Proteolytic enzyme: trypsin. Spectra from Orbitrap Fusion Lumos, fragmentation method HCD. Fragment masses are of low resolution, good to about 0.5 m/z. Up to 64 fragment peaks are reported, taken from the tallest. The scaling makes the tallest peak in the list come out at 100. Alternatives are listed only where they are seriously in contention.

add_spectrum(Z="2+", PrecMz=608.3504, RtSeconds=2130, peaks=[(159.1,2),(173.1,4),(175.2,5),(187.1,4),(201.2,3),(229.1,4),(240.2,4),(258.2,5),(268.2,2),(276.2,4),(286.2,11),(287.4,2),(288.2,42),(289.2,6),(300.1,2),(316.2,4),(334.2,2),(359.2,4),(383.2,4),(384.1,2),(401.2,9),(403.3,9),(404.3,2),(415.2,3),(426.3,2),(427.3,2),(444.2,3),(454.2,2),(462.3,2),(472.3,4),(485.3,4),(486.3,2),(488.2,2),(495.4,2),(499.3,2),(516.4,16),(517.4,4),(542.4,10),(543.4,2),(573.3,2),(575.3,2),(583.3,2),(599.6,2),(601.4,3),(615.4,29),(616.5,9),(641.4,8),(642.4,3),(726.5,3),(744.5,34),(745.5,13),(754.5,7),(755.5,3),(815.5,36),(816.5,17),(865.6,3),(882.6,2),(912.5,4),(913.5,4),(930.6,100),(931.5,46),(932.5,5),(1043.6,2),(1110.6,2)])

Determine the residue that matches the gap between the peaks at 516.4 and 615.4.
The match is valine (V): gap 99.0, residue mass 99.1.

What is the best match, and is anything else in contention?
ATDIDVVTLIR (very high, 99%)

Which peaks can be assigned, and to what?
{"173.1": "b(2)", "175.2": "y(1)", "288.2": "y(2)", "383.2": "b(4)-H2O", "401.2": "b(4) or y(3)", "485.3": "y(4)-NH3", "488.2": "a(5)", "516.4": "b(5)", "517.4": "b(5) isotope", "601.4": "y(5)", "615.4": "b(6)", "616.5": "b(6) isotope", "815.5": "y(7)", "816.5": "y(7) isotope", "1043.6": "y(9)"}

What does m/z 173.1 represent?
m/z 173.1 = b(2); the first 2 residues (AT), charge 1+.

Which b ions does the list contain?
b2, b5 and b6.